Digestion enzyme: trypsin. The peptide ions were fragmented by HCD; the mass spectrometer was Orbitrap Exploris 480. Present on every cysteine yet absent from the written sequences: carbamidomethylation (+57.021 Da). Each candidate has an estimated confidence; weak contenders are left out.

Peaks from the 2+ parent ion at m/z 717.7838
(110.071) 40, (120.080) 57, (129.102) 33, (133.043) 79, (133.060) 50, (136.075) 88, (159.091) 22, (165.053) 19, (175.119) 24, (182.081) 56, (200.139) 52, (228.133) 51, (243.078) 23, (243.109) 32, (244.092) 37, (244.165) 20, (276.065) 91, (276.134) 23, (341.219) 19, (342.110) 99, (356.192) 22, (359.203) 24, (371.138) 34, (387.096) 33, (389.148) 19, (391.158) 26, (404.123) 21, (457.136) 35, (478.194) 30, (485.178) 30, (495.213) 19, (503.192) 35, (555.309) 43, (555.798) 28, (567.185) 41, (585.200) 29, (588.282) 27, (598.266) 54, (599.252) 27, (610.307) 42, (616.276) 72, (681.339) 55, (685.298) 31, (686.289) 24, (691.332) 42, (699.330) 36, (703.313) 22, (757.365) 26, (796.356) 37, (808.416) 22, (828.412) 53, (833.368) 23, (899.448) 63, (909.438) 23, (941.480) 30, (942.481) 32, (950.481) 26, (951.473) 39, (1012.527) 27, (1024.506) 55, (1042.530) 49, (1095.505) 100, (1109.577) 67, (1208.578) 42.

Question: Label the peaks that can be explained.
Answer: 182.08 y1+ | 342.11 y2+ | 457.14 y3+ | 585.20 y4+ | 389.15 b3+ | 503.19 b4+ | 616.28 b5+ | 703.31 b6+ | 567.19 y4-H2O+ | 243.08 b2-H2O+ | 371.14 b3-H2O+ | 485.18 b4-H2O+ | 598.27 b5-H2O+ | 599.25 b5-NH3+ | 685.30 b6-H2O+ | 686.29 b6-NH3+ | 588.28 a5+ | 356.19 int QNL | 391.16 int FQD | 404.12 int QDC | 478.19 int SFQD | 120.08 immonium F | 133.04 immonium C(cam) | 136.08 immonium Y

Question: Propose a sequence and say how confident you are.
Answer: EMQNLSFQDCY
Probability: 0.99